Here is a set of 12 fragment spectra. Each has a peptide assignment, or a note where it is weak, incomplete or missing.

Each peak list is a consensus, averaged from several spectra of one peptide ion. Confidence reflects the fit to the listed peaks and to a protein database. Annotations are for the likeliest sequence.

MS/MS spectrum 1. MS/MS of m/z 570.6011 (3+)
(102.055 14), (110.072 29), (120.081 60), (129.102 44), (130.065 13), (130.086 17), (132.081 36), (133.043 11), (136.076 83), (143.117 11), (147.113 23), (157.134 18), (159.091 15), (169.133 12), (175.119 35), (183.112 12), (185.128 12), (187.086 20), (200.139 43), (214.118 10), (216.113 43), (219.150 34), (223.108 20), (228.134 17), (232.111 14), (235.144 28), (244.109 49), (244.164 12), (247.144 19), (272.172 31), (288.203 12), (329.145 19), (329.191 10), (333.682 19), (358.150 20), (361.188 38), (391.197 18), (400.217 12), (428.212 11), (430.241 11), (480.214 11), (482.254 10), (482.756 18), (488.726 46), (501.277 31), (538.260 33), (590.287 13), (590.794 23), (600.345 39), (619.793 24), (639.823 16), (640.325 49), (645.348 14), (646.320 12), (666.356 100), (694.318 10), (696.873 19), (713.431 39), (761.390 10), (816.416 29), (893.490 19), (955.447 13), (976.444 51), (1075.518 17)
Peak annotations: 175.119 (y1 +R); 272.172 (y2 +P); 645.348 (y6); 816.416 (y8 +GN); 976.444 (y9 +C[Carbamidomethyl]); 488.726 (y9++); 1075.518 (y10 +V); 538.260 (y10++); 619.793 (y11++ +Y); 244.109 (b2 +GW); 480.214 (y9-NH3++); 216.113 (a2); 133.043 (Imm-C(cam)); 136.076 (Imm-Y); 159.091 (Imm-W)
Rank 1: GWN[Deamidated]LYVC[Carbamidomethyl]GNGGMKPR (prob. 99%)

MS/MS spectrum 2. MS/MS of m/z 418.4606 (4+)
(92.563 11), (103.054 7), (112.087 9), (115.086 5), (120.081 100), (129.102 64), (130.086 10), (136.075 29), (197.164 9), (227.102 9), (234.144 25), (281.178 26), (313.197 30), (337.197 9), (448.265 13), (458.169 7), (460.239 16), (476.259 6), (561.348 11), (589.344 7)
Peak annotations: 234.144 (y2 +SK); 460.239 (y4 +PE); 313.197 (b3 +GVR); 476.259 (b4 +Y); 589.344 (b5 +L); 130.086 (y1-NH3); 129.102 (a2); 448.265 (a4); 561.348 (a5); 227.102 (int(PE)); 112.087 (Imm-R-NH3); 120.081 (Imm-F); 136.075 (Imm-Y)
Rank 1: GVRYLFECKDPESK (prob. 90%)

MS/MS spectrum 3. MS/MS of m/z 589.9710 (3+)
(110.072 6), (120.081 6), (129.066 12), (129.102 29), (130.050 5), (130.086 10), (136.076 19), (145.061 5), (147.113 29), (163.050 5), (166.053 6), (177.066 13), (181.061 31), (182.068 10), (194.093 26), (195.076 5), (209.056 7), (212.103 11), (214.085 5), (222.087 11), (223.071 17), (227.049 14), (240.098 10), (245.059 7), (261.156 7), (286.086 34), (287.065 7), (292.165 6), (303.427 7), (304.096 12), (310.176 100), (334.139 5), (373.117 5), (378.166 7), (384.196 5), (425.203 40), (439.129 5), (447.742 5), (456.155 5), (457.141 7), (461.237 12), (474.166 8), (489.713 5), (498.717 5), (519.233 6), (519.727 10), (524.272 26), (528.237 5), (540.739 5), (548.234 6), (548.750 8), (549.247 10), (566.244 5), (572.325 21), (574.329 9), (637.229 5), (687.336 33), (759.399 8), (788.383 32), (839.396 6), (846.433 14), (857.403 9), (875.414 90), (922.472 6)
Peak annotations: 147.113 (y1 +K); 261.156 (y2 +N); 461.237 (y4 +AE); 759.399 (y7 +GQL); 846.433 (y8 +S); 145.061 (b2 +GS); 922.472 (b10); 129.102 (y1-H2O); 130.086 (y1-NH3); 110.072 (Imm-H)
Rank 1: GSVQHLGSGVSGQLAENK (prob. 90%)

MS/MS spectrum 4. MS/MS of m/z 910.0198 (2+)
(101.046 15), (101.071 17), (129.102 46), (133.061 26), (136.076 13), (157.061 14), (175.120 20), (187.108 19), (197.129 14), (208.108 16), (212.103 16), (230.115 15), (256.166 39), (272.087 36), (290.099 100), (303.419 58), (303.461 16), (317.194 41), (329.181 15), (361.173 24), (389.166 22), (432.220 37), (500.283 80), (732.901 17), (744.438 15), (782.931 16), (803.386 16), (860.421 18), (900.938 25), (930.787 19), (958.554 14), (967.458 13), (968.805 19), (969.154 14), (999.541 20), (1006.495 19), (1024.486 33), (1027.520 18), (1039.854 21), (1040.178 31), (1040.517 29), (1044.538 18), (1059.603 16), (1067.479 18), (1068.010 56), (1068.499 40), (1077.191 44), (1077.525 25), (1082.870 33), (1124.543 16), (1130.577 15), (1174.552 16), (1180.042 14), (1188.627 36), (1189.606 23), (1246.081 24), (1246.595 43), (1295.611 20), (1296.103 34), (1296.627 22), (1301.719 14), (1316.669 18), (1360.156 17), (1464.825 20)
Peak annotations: 175.120 (y1 +R); 744.438 (y6); 958.554 (y8 +TI); 1059.603 (y9 +T); 1188.627 (y10 +E); 1301.719 (y11 +L); 1464.825 (y12 +Y); 732.901 (y12++); 256.166 (b3 +GVV); 500.283 (b5-H2O); 129.102 (a2); 101.071 (Imm-Q); 136.076 (Imm-Y)
Rank 1: GVVVYLETTIEKQLAR (prob. 99%)

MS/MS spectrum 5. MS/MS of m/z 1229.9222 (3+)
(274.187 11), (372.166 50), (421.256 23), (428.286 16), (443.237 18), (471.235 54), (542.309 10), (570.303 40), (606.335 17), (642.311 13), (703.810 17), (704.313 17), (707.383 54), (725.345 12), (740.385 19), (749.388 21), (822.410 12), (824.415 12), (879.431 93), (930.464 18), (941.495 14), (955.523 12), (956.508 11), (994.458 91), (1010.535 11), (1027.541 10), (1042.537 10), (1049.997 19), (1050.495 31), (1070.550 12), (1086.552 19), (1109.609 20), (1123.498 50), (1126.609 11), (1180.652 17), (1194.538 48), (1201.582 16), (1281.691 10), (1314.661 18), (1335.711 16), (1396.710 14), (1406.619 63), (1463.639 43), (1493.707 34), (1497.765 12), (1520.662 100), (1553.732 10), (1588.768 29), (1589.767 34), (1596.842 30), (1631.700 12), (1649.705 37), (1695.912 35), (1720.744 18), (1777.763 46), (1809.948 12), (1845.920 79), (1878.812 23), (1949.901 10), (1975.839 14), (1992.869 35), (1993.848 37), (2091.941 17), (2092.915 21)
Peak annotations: 606.335 (y5); 879.431 (y8 +DTG); 1050.495 (y10 +NG); 372.166 (b3 +GWQ); 471.235 (b4 +V); 570.303 (b5 +V); 443.237 (a4); 542.309 (a5)
Rank 1: GWQVVKPGTVATDTVVN[Deamidated]TGAEGGPDAENGDTGQFVRG (prob. 40%); GWQVVKPGTVATDTVVNTGAEGGPDAEN[Deamidated]GDTGQFVRG (prob. 20%)

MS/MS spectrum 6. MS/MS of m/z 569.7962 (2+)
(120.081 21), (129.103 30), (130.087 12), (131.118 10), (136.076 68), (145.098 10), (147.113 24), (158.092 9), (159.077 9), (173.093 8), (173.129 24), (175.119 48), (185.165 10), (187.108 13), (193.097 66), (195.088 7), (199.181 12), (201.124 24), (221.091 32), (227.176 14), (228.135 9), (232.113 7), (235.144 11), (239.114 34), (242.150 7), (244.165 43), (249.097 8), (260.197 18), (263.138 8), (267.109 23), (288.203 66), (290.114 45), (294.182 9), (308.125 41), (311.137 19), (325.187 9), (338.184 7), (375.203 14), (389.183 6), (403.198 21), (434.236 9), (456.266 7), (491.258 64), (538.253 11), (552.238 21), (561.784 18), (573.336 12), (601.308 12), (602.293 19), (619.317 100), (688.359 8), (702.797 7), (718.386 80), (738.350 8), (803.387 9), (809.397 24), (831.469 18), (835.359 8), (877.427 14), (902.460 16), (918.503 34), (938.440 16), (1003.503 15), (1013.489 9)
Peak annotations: 175.119 (y1 +R); 434.236 (y4 +STA); 491.258 (y5 +G); 619.317 (y6 +Q); 718.386 (y7 +V); 831.469 (y8 +L); 918.503 (y9 +S); 221.091 (b2 +GY); 308.125 (b3 +S); 158.092 (y1-NH3); 601.308 (y6-H2O); 602.293 (y6-NH3); 290.114 (b3-H2O); 403.198 (b4-H2O); 193.097 (a2); 145.098 (int(TA-CO)); 173.093 (int(TA)); 173.129 (int(SL-CO)); 201.124 (int(SL)); 228.135 (int(VQ)); 136.076 (Imm-Y)
Rank 1: GYSLVQGSTAR (prob. 99%)

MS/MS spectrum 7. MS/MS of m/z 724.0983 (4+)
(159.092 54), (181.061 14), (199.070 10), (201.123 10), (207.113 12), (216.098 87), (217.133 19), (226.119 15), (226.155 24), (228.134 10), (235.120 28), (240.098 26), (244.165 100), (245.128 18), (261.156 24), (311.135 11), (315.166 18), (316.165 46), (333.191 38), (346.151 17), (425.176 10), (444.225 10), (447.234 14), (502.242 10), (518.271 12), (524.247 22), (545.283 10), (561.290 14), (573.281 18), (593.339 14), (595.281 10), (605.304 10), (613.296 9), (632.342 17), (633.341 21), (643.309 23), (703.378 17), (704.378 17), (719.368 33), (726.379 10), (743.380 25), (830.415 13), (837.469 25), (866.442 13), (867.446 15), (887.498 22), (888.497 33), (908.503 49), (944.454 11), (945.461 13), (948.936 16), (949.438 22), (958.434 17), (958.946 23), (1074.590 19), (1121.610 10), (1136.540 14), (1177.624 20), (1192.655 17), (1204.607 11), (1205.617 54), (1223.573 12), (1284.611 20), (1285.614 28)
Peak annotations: 333.191 (y2 +WK); 632.342 (y5 +GIE); 703.378 (y6 +A); 866.442 (y7 +Y); 235.120 (b2 +HP); 447.234 (b11+++); 316.165 (y2-NH3); 444.225 (y3-H2O); 346.151 (b3-H2O); 948.936 (b16-H2O++); 159.092 (Imm-W); 949.438 (b16-H2O++ isotope)
Rank 1: HPELTDMVIFREN[Deamidated]SEDIYAGIEWK (prob. 90%)

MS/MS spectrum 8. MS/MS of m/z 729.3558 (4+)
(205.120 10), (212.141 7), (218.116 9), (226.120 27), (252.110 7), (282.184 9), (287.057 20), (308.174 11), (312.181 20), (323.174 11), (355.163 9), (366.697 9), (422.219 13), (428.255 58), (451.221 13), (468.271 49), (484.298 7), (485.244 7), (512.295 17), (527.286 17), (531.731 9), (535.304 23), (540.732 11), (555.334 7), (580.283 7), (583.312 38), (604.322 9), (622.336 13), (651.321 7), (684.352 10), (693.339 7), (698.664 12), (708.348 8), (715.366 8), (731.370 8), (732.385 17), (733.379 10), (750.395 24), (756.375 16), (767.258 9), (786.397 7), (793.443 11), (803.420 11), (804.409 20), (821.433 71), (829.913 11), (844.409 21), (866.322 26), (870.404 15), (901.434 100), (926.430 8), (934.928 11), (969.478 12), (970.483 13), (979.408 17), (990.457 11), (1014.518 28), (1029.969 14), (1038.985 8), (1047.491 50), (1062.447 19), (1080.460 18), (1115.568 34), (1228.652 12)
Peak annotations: 934.928 (y17++); 1047.491 (y19++ +PQ); 698.664 (y19+++); 308.174 (b3 +GIH); 422.219 (b4 +N); 535.304 (b5 +L); 622.336 (b6 +S); 750.395 (b7 +Q); 821.433 (b8 +A); 901.434 (b25+++); 323.174 (y6-NH3++); 926.430 (y17-NH3++); 990.457 (y18-NH3++); 1038.985 (y19-NH3++); 604.322 (b6-H2O); 732.385 (b7-H2O); 733.379 (b7-NH3); 366.697 (b7-H2O++); 803.420 (b8-H2O); 804.409 (b8-NH3); 844.409 (b16-H2O++); 793.443 (a8); 226.120 (int(PQ)); 252.110 (int(HN)); 355.163 (int(PQE))
Rank 1: GIHNLSQAPQEGC[Carbamidomethyl]VLTIGN[Deamidated]FDGVHRGH (prob. 90%)

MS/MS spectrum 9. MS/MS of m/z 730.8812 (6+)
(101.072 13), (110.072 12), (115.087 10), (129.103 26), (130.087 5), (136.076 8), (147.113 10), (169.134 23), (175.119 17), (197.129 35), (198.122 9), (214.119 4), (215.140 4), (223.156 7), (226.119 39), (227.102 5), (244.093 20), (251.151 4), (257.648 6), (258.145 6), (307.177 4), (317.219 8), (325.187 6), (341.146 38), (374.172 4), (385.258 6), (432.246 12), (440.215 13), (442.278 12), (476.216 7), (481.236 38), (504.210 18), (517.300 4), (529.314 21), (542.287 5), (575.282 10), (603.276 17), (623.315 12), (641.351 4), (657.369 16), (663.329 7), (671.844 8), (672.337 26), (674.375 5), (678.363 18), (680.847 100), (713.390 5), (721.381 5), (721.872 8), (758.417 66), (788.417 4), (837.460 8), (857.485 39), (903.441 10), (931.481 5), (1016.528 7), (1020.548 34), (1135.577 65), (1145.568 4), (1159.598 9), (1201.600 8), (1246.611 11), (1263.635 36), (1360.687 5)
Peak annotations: 147.113 (y1 +K); 317.219 (y3 +GI); 432.246 (y4 +N[Deamidated]); 788.417 (y8); 903.441 (y9 +D); 1016.528 (y10 +I); 1145.568 (y11 +E); 251.151 (b2 +HL); 129.103 (y1-H2O); 130.087 (y1-NH3); 223.156 (a2); 244.093 (int(DGA)); 258.145 (int(GVT)); 101.072 (Imm-Q); 110.072 (Imm-H)
Rank 1: HLEFFNTQPFVAAPILGVTLALEEQRANGAEIDDGAIN[Deamidated]GIK (prob. 60%)

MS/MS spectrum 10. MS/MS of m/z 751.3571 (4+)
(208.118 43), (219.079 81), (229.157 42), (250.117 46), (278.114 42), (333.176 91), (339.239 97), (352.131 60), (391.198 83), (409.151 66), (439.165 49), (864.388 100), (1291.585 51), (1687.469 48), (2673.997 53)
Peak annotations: 333.176 (y3 +GEK); 864.388 (y8); 352.131 (b3 +GM[Oxidation]F); 439.165 (b4 +S); 208.118 (y4-NH3++); 339.239 (int(PLK)); 391.198 (int(NYL)); 409.151 (int(MNY))
Rank 1: GM[Oxidation]FSMMNYLLPLKGIASMHC[Carbamidomethyl]SANVGEK (prob. 55%)

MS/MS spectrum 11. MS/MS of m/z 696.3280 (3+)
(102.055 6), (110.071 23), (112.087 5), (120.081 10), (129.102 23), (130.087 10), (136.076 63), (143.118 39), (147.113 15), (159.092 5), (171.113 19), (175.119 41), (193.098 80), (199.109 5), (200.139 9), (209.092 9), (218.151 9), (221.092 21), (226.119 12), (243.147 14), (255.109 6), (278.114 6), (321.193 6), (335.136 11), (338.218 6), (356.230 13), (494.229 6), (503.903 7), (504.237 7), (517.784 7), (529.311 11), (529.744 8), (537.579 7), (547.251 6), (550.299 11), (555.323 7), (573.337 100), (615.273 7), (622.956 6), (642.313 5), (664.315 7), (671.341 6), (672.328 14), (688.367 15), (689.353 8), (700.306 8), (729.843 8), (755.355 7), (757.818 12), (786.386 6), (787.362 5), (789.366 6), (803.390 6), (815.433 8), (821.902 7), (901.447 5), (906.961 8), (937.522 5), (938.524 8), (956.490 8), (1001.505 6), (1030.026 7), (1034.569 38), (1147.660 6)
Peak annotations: 175.119 (y1 +R); 573.337 (y5); 688.367 (y6 +D); 803.390 (y7 +D); 221.092 (b2 +GY); 335.136 (b3 +N); 555.323 (y5-H2O); 671.341 (y6-NH3); 193.098 (a2); 143.118 (int(VA-CO)); 171.113 (int(VA)); 199.109 (int(PT)); 278.114 (int(YN)); 112.087 (Imm-R-NH3); 136.076 (Imm-Y)
Rank 1: GYNIESLTVAPTDDPTLSR with a potassium ion in place of a proton (+37.956 Da); the site is not settled (prob. 90%)

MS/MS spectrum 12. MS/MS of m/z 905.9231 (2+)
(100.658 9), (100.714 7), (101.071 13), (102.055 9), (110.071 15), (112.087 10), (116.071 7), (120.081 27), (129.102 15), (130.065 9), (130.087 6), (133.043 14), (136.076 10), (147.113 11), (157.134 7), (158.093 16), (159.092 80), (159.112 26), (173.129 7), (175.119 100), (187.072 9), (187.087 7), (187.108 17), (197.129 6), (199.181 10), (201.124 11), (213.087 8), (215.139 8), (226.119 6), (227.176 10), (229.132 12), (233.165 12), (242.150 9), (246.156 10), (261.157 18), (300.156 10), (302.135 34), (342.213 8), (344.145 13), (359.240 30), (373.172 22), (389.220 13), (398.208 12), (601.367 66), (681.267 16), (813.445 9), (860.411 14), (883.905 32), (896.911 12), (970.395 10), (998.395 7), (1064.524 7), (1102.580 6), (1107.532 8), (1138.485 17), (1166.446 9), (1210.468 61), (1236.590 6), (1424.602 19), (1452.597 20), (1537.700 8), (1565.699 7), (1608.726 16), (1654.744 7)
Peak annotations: 175.119 (y1 +R); 246.156 (y2 +A); 359.240 (y3 +L); 601.367 (y5 +LE); 1102.580 (y10); 1210.468 (b11); 1452.597 (b13 +LE); 1565.699 (b14 +L); 158.093 (y1-NH3); 229.132 (y2-NH3); 342.213 (y3-NH3); 1424.602 (a13); 1537.700 (a14); 896.911 (parent-H2O++); 101.071 (Imm-Q); 102.055 (Imm-E); 112.087 (Imm-R-NH3); 133.043 (Imm-C(cam)); 136.076 (Imm-Y)
Rank 1: GNYVC[Carbamidomethyl]DNTQSALELAR (prob. 90%)

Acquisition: Material from Escherichia coli was analysed. The data were collected using HCD fragmentation.